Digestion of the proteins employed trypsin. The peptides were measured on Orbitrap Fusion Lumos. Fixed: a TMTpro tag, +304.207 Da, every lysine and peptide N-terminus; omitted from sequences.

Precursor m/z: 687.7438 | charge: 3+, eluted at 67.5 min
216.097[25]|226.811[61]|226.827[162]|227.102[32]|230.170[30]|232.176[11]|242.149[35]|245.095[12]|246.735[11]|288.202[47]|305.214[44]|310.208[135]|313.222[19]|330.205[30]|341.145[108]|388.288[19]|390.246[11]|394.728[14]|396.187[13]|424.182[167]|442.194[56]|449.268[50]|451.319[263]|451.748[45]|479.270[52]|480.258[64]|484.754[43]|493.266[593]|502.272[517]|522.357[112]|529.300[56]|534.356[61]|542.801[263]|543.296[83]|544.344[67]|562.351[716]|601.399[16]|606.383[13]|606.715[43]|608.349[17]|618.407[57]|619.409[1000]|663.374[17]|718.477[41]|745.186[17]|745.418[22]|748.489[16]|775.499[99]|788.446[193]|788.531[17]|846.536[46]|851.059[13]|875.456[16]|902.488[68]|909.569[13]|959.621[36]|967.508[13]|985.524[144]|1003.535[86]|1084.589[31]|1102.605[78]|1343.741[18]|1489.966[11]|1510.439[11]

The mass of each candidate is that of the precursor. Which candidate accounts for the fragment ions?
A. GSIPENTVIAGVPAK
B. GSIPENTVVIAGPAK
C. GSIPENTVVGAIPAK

The answer is A. Ion types: b and y; matched: 15 for A, 11 for B and 11 for C.

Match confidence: secure, 99%
Annotated peaks:
451.319	y1
522.357	y2
619.409	y3
310.208	y3²⁺
718.477	y4
775.499	y5
846.536	y6
959.621	y7
449.268	b2
562.351	b3
788.446	b5
902.488	b6
1003.535	b7
1102.605	b8
1343.741	b11
601.399	y3-H2O
544.344	b3-H2O
985.524	b7-H2O
1084.589	b8-H2O
534.356	a3
216.097	internal NT
227.102	internal PE
242.149	internal IAG
341.145	internal PEN
442.194	internal PENT
305.214	whole tag